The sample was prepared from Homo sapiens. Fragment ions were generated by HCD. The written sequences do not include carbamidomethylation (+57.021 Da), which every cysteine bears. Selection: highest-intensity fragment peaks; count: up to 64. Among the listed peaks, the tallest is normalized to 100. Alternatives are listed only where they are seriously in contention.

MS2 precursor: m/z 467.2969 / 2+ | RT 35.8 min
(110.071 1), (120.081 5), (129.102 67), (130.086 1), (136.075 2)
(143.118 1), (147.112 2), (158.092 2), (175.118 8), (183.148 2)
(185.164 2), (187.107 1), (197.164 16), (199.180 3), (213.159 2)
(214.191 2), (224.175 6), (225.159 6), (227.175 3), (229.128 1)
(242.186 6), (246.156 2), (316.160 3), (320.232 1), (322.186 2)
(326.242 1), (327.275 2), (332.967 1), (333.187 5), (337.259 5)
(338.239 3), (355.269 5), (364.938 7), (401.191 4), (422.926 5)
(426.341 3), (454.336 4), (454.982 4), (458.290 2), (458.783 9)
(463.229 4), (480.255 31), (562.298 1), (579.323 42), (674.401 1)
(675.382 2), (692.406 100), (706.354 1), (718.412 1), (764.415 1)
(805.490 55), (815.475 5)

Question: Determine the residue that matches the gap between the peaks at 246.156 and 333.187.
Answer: A gap of 87.031 fits serine (S), residue mass 87.032.

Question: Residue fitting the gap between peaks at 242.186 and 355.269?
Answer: The observed gap, 113.083, agrees with the residue mass of leucine or isoleucine (L/I), 113.084.

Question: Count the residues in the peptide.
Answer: It contains 8 residues.

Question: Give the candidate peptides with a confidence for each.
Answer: KLLVFSAR
Confidence: almost certain, 99%

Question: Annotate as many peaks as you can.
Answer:
mz,ion
120.081,F immonium
158.092,y_1-NH3
175.118,y_1
185.164,int. LV-CO
199.180,int. LL-CO
213.159,int. LV
214.191,a_2
224.175,b_2-H2O
225.159,b_2-NH3
227.175,int. LL
229.128,y_2-NH3
242.186,b_2
246.156,y_2
316.160,y_3-NH3
326.242,int. LLV
327.275,a_3
333.187,y_3
337.259,b_3-H2O
338.239,b_3-NH3
355.269,b_3
426.341,a_4
454.336,b_4
458.290,prec-H2O++
458.783,prec-NH3++
463.229,y_4-NH3
480.255,y_4
562.298,y_5-NH3
579.323,y_5
674.401,y_6-H2O
675.382,y_6-NH3
692.406,y_6
805.490,y_7

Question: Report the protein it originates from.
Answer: UNC5C-like protein (UNC5CL, Q8IV45), residues 99 to 106.

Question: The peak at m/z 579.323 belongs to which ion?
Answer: m/z 579.323 is due to y_5, that is, the last 5 residues (VFSAR), charge 1+.

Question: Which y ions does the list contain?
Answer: y1, y2, y3, y4, y5, y6 and y7.

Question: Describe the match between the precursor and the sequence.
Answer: Since the calculated m/z is 467.2976, the error works out to -1.6 ppm.